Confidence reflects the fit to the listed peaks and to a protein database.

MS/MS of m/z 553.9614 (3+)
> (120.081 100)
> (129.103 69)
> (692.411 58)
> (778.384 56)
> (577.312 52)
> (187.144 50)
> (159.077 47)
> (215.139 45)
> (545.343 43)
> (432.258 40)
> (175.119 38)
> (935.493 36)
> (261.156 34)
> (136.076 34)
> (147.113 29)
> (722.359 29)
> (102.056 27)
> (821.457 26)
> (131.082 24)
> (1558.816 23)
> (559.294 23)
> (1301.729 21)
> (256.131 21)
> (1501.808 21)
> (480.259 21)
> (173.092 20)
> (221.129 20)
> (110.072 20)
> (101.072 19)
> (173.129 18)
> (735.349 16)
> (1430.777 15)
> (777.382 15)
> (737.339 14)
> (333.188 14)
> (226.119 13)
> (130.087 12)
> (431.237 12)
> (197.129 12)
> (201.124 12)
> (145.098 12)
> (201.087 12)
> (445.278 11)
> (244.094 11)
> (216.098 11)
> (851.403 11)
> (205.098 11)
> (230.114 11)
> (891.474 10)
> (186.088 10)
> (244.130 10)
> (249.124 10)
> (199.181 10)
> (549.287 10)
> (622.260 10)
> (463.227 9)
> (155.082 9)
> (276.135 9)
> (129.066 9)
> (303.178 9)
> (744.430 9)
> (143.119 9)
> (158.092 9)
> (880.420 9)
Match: TGAEGQMLKEAVAINK (very high, 99%)
Matched intensity: 25%; Observed mass: 1658.862 Da
Peak annotations:
> (120.081 100) = ?
> (129.103 69) = y1-H2O+
> (692.411 58) = ?
> (778.384 56) = ?
> (577.312 52) = ?
> (187.144 50) = ?
> (159.077 47) = b2+
> (215.139 45) = ?
> (545.343 43) = ?
> (432.258 40) = ?
> (175.119 38) = ?
> (935.493 36) = ?
> (261.156 34) = y2+
> (136.076 34) = ?
> (147.113 29) = y1+
> (722.359 29) = ?
> (102.056 27) = imm E
> (821.457 26) = ?
> (131.082 24) = y2++
> (1558.816 23) = ?
> (559.294 23) = ?
> (1301.729 21) = y12+
> (256.131 21) = ?
> (1501.808 21) = y14+
> (480.259 21) = ?
> (173.092 20) = ?
> (221.129 20) = ?
> (110.072 20) = ?
> (101.072 19) = imm Q
> (173.129 18) = ?
> (735.349 16) = ?
> (1430.777 15) = y13+
> (777.382 15) = ?
> (737.339 14) = ?
> (333.188 14) = ?
> (226.119 13) = ?
> (130.087 12) = y1-NH3+
> (431.237 12) = ?
> (197.129 12) = ?
> (201.124 12) = ?
> (145.098 12) = ?
> (201.087 12) = ?
> (445.278 11) = y4+
> (244.094 11) = ?
> (216.098 11) = ?
> (851.403 11) = ?
> (205.098 11) = ?
> (230.114 11) = b3+
> (891.474 10) = ?
> (186.088 10) = ?
> (244.130 10) = y2-NH3+
> (249.124 10) = ?
> (199.181 10) = ?
> (549.287 10) = ?
> (622.260 10) = ?
> (463.227 9) = ?
> (155.082 9) = ?
> (276.135 9) = ?
> (129.066 9) = ?
> (303.178 9) = ?
> (744.430 9) = y7+
> (143.119 9) = ?
> (158.092 9) = ?
> (880.420 9) = ?

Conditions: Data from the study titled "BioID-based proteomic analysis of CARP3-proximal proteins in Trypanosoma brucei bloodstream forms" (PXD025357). Sampled organism(s): Trypanosoma brucei. The sample: material: cells; time: bloodstream form. Digestion: trypsin. The instrument was Q Exactive. Peaks come from MaxQuant's processed lists, in which most multiply charged fragments are given as 1+.